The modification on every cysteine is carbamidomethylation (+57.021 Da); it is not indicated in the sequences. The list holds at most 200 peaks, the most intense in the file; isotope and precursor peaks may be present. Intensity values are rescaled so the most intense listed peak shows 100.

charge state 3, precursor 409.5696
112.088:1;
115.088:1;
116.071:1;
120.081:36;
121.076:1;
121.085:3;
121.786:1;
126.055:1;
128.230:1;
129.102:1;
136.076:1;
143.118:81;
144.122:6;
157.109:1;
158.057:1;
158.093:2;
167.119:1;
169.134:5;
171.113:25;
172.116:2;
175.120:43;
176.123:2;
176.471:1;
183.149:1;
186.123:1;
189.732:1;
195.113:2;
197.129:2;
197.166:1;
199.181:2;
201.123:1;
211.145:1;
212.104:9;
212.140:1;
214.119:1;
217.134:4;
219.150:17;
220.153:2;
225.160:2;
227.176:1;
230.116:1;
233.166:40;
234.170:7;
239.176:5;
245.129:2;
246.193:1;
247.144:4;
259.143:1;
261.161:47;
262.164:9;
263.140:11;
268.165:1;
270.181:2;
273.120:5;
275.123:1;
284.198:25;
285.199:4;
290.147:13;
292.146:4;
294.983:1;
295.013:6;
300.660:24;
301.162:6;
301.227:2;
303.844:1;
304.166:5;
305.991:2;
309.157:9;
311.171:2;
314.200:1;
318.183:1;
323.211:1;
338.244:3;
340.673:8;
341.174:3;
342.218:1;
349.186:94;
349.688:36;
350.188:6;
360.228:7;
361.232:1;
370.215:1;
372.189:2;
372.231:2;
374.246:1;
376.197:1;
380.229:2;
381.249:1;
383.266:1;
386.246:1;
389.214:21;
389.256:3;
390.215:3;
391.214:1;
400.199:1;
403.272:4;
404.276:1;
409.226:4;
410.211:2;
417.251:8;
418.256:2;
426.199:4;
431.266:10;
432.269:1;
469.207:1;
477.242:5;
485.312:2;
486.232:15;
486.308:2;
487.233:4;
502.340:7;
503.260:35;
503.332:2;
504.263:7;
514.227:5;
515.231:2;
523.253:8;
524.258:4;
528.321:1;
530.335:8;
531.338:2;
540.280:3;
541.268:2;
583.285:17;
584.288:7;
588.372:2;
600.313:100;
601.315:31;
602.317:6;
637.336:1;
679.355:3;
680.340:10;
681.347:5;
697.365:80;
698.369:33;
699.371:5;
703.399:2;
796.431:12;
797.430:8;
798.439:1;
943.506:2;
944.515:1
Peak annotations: y1 +R (175.12), y2 +D (290.15), y3 +V (389.21), y3 2+ (195.11), y4 +N (503.26), y5 +P (600.31), y5 2+ (300.66), y6 +P (697.37), y6 2+ (349.19), y7 +V (796.43), y8 +F (943.51), b2 +GL (171.11), b3 +L (284.20), b4 +F (431.27), b5 +V (530.34), y1-H2O (157.11), y1-NH3 (158.09), y2-NH3 (273.12), y3-NH3 (372.19), y4-NH3 (486.23), y5-NH3 (583.29), y5-NH3 2+ (292.15), y6-H2O (679.36), y6-NH3 (680.34), y6-NH3 2+ (340.67), a2 (143.12), a4 (403.27), a5 (502.34), internal-VP-CO (169.13), internal-NV-CO (186.12), internal-VP (197.13), internal-LL-CO (199.18), internal-PN (212.10), internal-NV (214.12), internal-FV-CO (219.15), internal-LL (227.18), internal-LF-CO (233.17), internal-FV (247.14), internal-LF (261.16), internal-PPN (309.16), internal-PNV (311.17), internal-LFV (360.23), internal-LLF (374.25), internal-PNVD (426.20), internal-PPNVD (523.25), Imm-R-NH3 (112.09), Imm-F (120.08), Imm-F M+1 (121.09), a2 M+1 (144.12), b2 M+1 (172.12), y1 M+1 (176.12), internal-FV-CO M+1 (220.15), internal-LF-CO M+1 (234.17), internal-LF M+1 (262.16), b3 M+1 (285.20), y5 2+ M+1 (301.16), y6-NH3 2+ M+1 (341.17), y6 2+ M+1 (349.69), y6 2+ M+2 (350.19), internal-LFV M+1 (361.23), y3 M+1 (390.22), a4 M+1 (404.28), b4 M+1 (432.27), y4-NH3 M+1 (487.23), y4 M+1 (504.26), internal-PPNVD M+1 (524.26), b5 M+1 (531.34), y5-NH3 M+1 (584.29), y5 M+1 (601.32), y5 M+2 (602.32), y6-NH3 M+1 (681.35), y6 M+1 (698.37), y6 M+2 (699.37), y7 M+1 (797.43), y7 M+2 (798.44), y8 M+1 (944.52)
Interpretation: GLLFVPPNVDR
Posterior probability: 99%
Modifications: none; Formula: C57H91N15O15; Theoretical neutral mass: 1225.6819 Da; Matched intensity: 89%; Backbone bonds with an ion: 9 of 10; Protein: Leucine-rich repeat and fibronectin type-III domain-containing protein 4 (LRFN4, Q6PJG9); Species: Homo sapiens; Observed mass: 1225.687 Da; Order taken from the database: G1-L2

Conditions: Species sampled: Homo sapiens. Digestion enzyme: trypsin. Fragmentation | HCD.